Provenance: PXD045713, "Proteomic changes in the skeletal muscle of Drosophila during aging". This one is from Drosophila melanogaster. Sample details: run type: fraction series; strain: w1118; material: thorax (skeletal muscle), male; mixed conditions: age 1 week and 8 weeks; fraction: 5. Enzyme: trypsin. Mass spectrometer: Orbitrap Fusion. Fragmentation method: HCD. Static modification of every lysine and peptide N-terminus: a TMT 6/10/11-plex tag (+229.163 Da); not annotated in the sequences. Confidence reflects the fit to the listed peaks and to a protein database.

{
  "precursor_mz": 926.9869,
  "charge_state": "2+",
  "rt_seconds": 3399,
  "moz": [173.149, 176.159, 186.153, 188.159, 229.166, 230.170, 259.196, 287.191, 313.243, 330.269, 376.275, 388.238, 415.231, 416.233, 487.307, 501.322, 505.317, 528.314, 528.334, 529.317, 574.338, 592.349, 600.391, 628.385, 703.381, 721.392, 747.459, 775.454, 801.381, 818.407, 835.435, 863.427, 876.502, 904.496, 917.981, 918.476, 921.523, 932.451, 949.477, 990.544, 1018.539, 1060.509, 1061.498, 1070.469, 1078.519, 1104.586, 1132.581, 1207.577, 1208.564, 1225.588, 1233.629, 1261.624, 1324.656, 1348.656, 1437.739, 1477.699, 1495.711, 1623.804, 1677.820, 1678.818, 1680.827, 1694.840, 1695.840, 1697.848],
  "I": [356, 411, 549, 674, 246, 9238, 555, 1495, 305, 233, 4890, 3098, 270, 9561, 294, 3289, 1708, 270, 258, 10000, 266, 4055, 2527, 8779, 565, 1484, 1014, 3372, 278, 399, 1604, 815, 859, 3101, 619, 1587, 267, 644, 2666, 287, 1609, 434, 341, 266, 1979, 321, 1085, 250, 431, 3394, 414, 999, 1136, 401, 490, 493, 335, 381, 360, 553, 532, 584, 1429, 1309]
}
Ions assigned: y1 +K 376.28, y2 +E 505.32, y3 +S 592.35, y4 +E 721.39, y5 +N 835.44, y6 +N 949.48, y7 +E 1078.52, y8 +F 1225.59, y9 +V 1324.66, y10 +L 1437.74, b1 +G 287.19, b2 +E 416.23, b3 +L 529.32, b4 +V 628.39, b5 +F 775.45, b6 +E 904.50, b7 +N 1018.54, b8 +N 1132.58, b9 +E 1261.62, b10 +S 1348.66, b11 +E 1477.70, y2-H2O 487.31, y3-H2O 574.34, y4-H2O 703.38, y5-NH3 818.41, y6-NH3 932.45, y7-H2O 1060.51, y7-NH3 1061.50, y8-H2O 1207.58, y8-NH3 1208.56, a1 259.20, a2 388.24, a3 501.32, a4 600.39, a5 747.46, a6 876.50, a7 990.54, a8 1104.59, a9 1233.63, p-H2O^2 917.98, p-NH3^2 918.48, cleaved tag 230.17
Hits:
1. GELVFENNESEK [99%]
Modified residues: only the fixed ones; Molecular formula: C75[13C]8H131N17[15N]2O28; Mass error: -1.5 ppm; Cleavages seen: 11 of 11; Protein: Sodium/calcium exchanger Calx (Calx, Q9VDG5); Organism: Drosophila melanogaster